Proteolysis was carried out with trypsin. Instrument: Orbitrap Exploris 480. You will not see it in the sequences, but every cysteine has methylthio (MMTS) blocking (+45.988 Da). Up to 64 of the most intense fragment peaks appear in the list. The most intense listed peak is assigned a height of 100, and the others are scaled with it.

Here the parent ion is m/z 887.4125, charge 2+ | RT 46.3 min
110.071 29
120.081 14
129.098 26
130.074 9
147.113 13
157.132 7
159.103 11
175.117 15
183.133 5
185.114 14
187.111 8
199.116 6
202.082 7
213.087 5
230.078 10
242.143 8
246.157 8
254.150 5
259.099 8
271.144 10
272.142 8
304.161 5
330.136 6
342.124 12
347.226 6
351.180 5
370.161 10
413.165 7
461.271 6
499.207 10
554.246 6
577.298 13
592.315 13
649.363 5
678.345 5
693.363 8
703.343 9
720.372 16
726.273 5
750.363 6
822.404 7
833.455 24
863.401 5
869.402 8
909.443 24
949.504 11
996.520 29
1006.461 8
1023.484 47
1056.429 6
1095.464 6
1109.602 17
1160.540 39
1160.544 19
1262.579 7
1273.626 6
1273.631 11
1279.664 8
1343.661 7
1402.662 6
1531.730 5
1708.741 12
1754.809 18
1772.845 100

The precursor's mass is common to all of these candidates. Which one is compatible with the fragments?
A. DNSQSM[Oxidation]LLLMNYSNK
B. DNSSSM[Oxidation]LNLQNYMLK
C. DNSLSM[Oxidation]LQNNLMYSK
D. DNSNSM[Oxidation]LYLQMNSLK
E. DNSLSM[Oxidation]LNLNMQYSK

Answer: D
Matched b and y ion counts: 3 for A, 2 for B, 3 for C, 10 for D and 2 for E.

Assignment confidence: 99%
Assigned peaks:
147.113	y1
347.226	y3
461.271	y4
592.315	y5
720.372	y6
833.455	y7
996.520	y8
1109.602	y9
1343.661	y11
230.078	b2
703.343	y6-NH3
1279.664	y11-CH4SO
202.082	a2